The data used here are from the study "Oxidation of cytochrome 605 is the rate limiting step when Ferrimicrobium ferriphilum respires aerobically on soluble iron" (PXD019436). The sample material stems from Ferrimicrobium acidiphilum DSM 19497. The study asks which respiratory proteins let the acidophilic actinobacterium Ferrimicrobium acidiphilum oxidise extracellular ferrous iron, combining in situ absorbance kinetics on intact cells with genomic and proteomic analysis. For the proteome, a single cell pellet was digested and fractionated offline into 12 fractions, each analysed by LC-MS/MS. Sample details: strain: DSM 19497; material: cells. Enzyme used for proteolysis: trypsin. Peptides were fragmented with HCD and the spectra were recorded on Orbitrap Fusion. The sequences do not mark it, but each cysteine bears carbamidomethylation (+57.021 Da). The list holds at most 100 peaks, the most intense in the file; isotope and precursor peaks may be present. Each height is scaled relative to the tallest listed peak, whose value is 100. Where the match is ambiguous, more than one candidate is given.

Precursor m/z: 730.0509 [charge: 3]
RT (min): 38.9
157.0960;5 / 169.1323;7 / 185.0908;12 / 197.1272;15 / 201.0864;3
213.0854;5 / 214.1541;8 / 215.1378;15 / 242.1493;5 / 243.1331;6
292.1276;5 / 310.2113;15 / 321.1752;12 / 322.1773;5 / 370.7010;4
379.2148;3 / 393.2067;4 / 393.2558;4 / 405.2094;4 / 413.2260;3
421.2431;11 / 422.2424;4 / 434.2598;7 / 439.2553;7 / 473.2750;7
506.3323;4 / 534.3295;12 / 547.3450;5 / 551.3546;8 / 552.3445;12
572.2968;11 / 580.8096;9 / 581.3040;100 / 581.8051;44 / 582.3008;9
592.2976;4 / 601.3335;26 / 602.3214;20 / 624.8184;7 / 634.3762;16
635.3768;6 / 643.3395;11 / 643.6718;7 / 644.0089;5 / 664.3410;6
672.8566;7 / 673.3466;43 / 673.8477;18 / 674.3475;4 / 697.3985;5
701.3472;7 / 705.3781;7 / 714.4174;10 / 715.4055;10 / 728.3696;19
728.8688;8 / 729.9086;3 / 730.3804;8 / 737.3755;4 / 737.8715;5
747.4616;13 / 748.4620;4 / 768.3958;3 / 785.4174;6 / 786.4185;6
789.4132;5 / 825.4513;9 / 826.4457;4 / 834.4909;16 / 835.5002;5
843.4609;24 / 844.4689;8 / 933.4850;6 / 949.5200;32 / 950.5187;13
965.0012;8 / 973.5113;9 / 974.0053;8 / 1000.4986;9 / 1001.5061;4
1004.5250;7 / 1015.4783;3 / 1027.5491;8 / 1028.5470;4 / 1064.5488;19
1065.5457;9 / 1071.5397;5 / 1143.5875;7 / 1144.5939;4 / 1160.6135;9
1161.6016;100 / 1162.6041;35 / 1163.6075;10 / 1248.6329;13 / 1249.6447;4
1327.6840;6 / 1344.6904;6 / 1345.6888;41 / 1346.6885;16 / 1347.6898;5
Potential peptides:
1) Q(deam)LPVIYQPSPDN(deam)SISLISSK	moderate, 80%
2) QLPVIYQ(deam)PSPDN(deam)SISLISSK	very low, 15%
Source protein: Periplasmic oligopeptide-binding protein (oppA, A0A0D8FXN5) | Precursor neutral mass: 2187.131 Da
Fragment assignments under the best match:
321.18 → y3
434.26 → y4
547.35 → y5
634.38 → y6
747.46 → y7
834.49 → y8
949.52 → y9
1064.55 → y10
1161.60 → y11
581.30 → y11^2
1248.63 → y12
624.82 → y12^2
1345.69 → y13
673.35 → y13^2
737.38 → y14^2
973.51 → y18^2
243.13 → b2
439.26 → b4
552.34 → b5
715.41 → b6
843.46 → b7
1027.55 → b9
1143.59 → y11-18
572.30 → y11-18^2
1327.68 → y13-18
664.34 → y13-18^2
728.37 → y14-18^2
965.00 → y18-17^2
421.24 → b4-18
534.33 → b5-18
697.40 → b6-18
825.45 → b7-18
215.14 → a2
157.10 → internal-PS-28
169.13 → internal-PV-28
185.09 → internal-PS
197.13 → internal-PV
213.09 → internal-PD
292.13 → internal-YQ
310.21 → internal-LPV
473.28 → internal-PVIY
601.33 → internal-PVIYQ
322.18 → y3+i
422.24 → b4-18+i
581.81 → y11^2+i
635.38 → y6+i
673.85 → y13^2+i
674.35 → y13^2+2i
728.87 → y14-18^2+i
737.87 → y14^2+i
748.46 → y7+i
835.50 → y8+i
844.47 → b7+i
950.52 → y9+i
974.01 → y18^2+i
1028.55 → b9+i
1065.55 → y10+i
1144.59 → y11-18+i
1162.60 → y11+i
1163.61 → y11+2i
1249.64 → y12+i
1346.69 → y13+i
1347.69 → y13+2i